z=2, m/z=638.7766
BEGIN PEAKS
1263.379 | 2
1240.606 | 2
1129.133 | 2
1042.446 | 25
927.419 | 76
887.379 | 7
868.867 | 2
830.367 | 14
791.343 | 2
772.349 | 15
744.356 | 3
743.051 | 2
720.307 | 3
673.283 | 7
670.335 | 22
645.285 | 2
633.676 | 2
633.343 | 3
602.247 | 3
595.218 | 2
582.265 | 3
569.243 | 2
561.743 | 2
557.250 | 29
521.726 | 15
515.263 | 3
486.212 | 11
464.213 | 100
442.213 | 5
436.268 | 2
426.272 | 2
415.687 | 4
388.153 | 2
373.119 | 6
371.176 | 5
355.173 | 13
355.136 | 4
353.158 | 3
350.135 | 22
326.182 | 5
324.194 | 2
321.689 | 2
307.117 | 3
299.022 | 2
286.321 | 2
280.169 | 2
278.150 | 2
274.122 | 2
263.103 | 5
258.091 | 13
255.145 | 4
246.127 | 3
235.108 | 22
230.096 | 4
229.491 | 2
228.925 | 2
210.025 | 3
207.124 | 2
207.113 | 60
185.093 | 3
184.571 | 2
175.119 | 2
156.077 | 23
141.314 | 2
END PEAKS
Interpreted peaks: 464.21: y8^2+ | 927.42: y8 | 207.11: a2 | 557.25: y5 | 1042.45: y9 | 156.08: y1 | 670.34: y6 | 350.14: b3 | 235.11: b2 | 521.73: y9^2+ | 830.37: y7 | 258.09: int(PC[Carbamidomethyl]) | 486.21: y4 | 673.28: int(PC[Carbamidomethyl]LAC[Carbamidomethyl]A) | 373.12: int(DPC[Carbamidomethyl]) | 263.10: int(FD) | 371.18: int(PC[Carbamidomethyl]L) | 326.18: y3 | 442.21: int(PC[Carbamidomethyl]LA) | 415.69: y7^2+ | 230.10: int(PC[Carbamidomethyl]-CO) | 255.15: y2 | 720.31: b6 | 602.25: int(PC[Carbamidomethyl]LAC[Carbamidomethyl]) | 246.13: int(C[Carbamidomethyl]L-CO) | 274.12: int(C[Carbamidomethyl]L) | 791.34: b7
Potential peptides: {"SFDPC[Carbamidomethyl]LAC[Carbamidomethyl]AVH": 0.99}
Chemical formula: C54H81N15O17S2
Calculated monoisotopic mass: 1275.5376 Da
Error: +0.8 ppm
Backbone bonds with an ion: 9 of 10
Protein match: Ni/Fe hydrogenase large subunit (hupL, A0A916KLL3)
Position in protein: 501-511
Observed mass: 1275.539 Da
Order taken from the database: S1-F2

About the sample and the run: Sample origin: Dehalococcoides mccartyi CBDB1. Sample conditions: strain: CBDB1; material: cells; medium: carbonate-buffered synthetic medium with acetate, hydrogen and 1,2,3-trichlorobenzene. Peptides were produced with trypsin as the protease.